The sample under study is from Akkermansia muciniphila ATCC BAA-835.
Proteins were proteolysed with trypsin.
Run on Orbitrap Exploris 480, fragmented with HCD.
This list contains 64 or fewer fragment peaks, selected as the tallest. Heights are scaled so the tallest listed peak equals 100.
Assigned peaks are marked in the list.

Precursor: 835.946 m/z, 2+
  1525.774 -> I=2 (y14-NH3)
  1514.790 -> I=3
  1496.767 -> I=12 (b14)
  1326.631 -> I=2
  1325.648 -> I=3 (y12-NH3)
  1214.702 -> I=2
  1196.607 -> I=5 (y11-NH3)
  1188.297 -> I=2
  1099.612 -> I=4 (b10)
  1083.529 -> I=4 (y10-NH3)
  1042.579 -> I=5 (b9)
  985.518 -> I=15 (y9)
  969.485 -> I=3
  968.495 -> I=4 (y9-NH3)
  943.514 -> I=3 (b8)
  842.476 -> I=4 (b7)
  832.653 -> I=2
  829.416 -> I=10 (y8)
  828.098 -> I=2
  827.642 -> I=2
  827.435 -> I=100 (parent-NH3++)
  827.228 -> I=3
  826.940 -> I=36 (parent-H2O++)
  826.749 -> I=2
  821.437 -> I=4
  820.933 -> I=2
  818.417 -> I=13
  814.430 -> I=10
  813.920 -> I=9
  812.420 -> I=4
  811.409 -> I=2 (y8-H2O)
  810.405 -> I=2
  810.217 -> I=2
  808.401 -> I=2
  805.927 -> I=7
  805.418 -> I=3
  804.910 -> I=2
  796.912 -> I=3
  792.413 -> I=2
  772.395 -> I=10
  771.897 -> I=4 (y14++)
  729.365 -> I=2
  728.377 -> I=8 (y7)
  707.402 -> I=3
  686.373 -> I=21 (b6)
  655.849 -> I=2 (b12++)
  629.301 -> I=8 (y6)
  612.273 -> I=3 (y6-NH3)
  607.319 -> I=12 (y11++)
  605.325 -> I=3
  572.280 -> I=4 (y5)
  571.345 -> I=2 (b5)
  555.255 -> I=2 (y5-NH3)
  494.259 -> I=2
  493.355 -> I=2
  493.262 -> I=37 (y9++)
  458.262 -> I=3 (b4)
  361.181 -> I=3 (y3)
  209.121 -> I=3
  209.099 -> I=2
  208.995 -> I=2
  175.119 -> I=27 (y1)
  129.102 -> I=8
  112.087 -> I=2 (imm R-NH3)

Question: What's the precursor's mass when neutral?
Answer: Neutral mass: 1669.877 Da; formula: (m/z − 1.00728) × 2.

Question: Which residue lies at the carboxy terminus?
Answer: Arginine, symbol R.

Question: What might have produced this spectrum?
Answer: KSIELDRTVGPNGER
Confidence in the match: 99%

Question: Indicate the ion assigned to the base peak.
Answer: The ion at m/z 827.435 is parent-NH3++, corresponding to the whole peptide after loss of ammonia.

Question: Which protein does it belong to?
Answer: Type II and III secretion system protein (Amuc_1098, B2UR39), residues 312 to 326.